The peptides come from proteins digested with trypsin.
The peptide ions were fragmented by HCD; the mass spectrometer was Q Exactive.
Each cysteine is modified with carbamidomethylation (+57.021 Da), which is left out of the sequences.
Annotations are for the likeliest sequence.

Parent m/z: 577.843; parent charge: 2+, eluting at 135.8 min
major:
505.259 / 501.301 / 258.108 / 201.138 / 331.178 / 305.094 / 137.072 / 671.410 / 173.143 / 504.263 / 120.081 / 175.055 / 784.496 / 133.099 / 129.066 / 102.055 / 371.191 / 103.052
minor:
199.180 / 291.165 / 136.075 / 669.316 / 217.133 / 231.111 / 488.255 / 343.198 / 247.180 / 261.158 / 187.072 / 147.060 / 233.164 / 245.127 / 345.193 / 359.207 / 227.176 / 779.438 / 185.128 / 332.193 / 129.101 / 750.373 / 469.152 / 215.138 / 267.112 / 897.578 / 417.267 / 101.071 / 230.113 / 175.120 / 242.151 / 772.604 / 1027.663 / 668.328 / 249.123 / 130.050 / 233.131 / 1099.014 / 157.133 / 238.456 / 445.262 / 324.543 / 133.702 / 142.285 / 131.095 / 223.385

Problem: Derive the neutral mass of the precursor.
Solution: It comes to 1153.671 Da, via (m/z − 1.00728) × 2.

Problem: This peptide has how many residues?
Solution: Length: 12 residues.

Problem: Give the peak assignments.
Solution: y3 = 291.165, y5 = 501.301, y7 = 671.410, y8 = 784.496, y9 = 897.578, b2 = 129.066, b3 = 258.108, b4 = 371.191, y1-H2O = 129.101, a2 = 101.071, a3 = 230.113, a4 = 343.198, imm E = 102.055

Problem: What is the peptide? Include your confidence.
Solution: AGEIIGIPIGSK
Probability correct: 0.95